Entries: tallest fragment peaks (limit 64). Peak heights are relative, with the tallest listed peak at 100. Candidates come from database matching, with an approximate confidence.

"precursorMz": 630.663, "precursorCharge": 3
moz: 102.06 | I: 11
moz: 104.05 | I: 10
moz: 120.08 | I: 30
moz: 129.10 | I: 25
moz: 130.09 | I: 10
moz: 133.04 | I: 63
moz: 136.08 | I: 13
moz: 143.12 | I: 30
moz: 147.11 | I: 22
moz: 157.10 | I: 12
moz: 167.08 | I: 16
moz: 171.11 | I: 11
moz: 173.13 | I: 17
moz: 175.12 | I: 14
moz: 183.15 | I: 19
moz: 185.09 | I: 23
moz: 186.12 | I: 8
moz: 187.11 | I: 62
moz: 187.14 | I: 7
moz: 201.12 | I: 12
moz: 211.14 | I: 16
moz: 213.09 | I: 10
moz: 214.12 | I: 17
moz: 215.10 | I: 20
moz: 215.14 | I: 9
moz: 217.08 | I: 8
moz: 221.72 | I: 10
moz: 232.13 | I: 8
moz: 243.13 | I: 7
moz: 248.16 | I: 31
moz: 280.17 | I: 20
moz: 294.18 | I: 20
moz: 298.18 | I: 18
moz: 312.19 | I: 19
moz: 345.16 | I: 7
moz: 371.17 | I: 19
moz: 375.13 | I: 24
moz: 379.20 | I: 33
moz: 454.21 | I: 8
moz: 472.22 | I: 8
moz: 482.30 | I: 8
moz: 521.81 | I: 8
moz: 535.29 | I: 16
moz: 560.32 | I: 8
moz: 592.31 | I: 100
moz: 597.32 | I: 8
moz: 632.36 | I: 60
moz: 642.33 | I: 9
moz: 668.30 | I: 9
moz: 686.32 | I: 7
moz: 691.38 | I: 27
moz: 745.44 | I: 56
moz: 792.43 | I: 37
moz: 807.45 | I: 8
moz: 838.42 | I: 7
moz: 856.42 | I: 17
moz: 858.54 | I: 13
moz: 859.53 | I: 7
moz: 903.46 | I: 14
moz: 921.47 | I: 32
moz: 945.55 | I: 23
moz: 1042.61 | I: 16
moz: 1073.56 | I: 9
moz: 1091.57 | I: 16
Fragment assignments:
102.06  Imm-E
104.05  Imm-M
129.10  y1-18
130.09  y1-17
133.04  Imm-C(cam)
143.12  internal LG-28
147.11  y1
157.10  internal VG
171.11  internal LG
173.13  internal TV-28
183.15  internal PL-28
187.11  a2
187.14  internal LT-28
201.12  internal TV
211.14  internal PL
214.12  internal VGG
215.10  b2
215.14  internal LT
243.13  internal IE
248.16  y2
294.18  internal PLT-18
312.19  internal PLT
345.16  internal GGVM
371.17  internal C(+57.02)PL
375.13  b3
379.20  y3
472.22  internal C(+57.02)PLT
482.30  internal PLTLG
535.29  y5
592.31  y6
668.30  b6-18
686.32  b6
691.38  y7
792.43  y8
838.42  b8-18
856.42  b8
903.46  y9-18
921.47  y9
1091.57  y11
Likeliest peptide: DVC(+57.02)PLTLGIETVGGVMTK
Reliability: 0.99
Modifications: carbamidomethylation on C3; Molecular formula: C81H140N20O27S2; Cleavages seen: 13 of 17; Source protein: Endoplasmic reticulum chaperone BiP (HSPA5, P11021); Protein positions: 418-435; Observed mass: 1888.967 Da; Stretches of unproven order: D1-V2, P4-T6, G14-V15

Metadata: The sample under study is from Homo sapiens. Conditions of this sample: material: kidney tissue; method: LC-MS/MS, Q Exactive HF. The fragmentation method was HCD.